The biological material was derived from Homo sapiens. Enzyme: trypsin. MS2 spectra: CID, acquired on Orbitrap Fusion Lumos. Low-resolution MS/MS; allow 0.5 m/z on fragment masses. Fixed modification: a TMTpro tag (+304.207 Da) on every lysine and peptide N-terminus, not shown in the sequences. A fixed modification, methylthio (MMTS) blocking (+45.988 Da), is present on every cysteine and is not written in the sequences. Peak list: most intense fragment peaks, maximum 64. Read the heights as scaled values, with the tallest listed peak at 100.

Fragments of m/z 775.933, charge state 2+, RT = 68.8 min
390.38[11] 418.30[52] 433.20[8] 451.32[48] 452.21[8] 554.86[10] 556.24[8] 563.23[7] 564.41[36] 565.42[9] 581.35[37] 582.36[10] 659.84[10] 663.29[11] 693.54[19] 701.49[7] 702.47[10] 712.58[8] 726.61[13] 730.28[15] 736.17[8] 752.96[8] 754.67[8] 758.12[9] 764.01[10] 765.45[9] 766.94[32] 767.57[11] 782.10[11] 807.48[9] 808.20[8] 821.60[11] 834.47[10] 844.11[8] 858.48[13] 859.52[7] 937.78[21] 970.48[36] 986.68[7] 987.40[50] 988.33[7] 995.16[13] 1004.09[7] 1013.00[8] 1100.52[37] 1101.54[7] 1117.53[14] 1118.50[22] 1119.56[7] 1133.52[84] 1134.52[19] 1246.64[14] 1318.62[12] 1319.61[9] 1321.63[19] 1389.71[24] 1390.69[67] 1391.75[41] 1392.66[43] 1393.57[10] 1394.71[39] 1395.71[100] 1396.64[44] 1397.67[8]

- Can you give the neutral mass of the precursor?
  Mass (neutral) 1549.851 Da, computed as (m/z − 1.00728) × 2.

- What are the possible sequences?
  LYCQELK (near certain)

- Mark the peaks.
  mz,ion
451.32,y(1)
564.41,y(2)
693.54,y(3)
821.60,y(4)
970.48,y(5)
1133.52,y(6)
418.30,b(1)
581.35,b(2)
730.28,b(3)
858.48,b(4)
987.40,b(5)
1100.52,b(6)
433.20,y(1)-18
563.23,b(2)-18
390.38,a(1)
702.47,a(3)
766.94,p-18^2
452.21,y(1)+i
565.42,y(2)+i
582.36,b(2)+i
859.52,b(4)+i
988.33,b(5)+i
1101.54,b(6)+i
1134.52,y(6)+i

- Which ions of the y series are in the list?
  y1, y2, y3, y4, y5 and y6.

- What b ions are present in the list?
  b1, b2, b3, b4, b5 and b6.